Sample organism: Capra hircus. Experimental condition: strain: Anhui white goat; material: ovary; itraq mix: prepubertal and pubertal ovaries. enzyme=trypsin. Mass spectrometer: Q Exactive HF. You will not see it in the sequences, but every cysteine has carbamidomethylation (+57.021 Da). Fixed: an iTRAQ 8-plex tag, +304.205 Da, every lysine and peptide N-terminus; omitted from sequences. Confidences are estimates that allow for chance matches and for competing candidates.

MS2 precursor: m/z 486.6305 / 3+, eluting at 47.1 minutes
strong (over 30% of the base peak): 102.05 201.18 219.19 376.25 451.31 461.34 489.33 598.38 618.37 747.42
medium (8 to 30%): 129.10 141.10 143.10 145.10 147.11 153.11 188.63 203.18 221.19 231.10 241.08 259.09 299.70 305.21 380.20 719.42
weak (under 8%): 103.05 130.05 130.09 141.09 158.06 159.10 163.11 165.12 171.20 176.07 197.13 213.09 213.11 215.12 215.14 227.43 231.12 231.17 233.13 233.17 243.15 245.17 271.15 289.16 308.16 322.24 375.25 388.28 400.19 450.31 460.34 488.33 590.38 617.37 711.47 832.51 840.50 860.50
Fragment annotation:
m/z 451.31: y1
m/z 598.38: y2
m/z 299.70: y2++
m/z 376.25: b1
m/z 489.33: b2
m/z 860.50: b5
m/z 461.34: a2
m/z 102.05: Imm-E
m/z 305.21: cleaved tag
Leading candidate: ALLEEFK (60%) / ALELEFK (15%)
These differ by one swap of neighbours.